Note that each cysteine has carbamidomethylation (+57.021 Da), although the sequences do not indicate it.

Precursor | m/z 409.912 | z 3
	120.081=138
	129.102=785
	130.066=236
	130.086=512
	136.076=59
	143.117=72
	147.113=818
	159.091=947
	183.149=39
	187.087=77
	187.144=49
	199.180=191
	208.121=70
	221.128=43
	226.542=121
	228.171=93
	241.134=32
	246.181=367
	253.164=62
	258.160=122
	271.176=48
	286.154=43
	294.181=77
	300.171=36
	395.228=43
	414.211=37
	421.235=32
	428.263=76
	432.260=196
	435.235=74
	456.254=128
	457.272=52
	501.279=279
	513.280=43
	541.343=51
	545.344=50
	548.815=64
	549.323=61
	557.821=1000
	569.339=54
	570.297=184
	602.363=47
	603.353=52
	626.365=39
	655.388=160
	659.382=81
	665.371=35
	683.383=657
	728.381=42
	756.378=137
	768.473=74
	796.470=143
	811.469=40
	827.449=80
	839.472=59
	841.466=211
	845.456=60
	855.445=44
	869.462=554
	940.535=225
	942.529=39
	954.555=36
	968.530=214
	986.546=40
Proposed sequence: IIRGEGGLWVK
Confidence: 0.99
Theoretical neutral mass: 1226.7135 Da | Bond coverage: 9 of 10 | Protein: Carbohydrate ABC transporter ATP-binding protein, CUT1 family (Ferpe_0412, H9UAK9) | Organism: Fervidobacterium pennivorans
Ion assignments:
147.113 y1
246.181 y2
432.260 y3
545.344 y4
602.363 y5
659.382 y6
845.456 y8
501.279 y9²⁺
557.821 y10²⁺
569.339 b5
626.365 b6
683.383 b7
796.470 b8
129.102 y1-H2O
130.086 y1-NH3
228.171 y2-H2O
208.121 y3-NH3²⁺
548.815 y10-H2O²⁺
665.371 b7-H2O
199.180 a2
541.343 a5
655.388 a7
768.473 a8
258.160 internal WV-CO
286.154 internal WV
300.171 internal LW
414.211 internal GGLW
456.254 internal IRGE
159.091 imm(W)

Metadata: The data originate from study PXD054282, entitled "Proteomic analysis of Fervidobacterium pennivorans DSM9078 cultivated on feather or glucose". Taxonomy: Fervidobacterium pennivorans DSM 9078. The sample: strain: DSM 9078; genome: CP003260. Proteins were cut into peptides with trypsin. The peptides were measured on Orbitrap Exploris 480.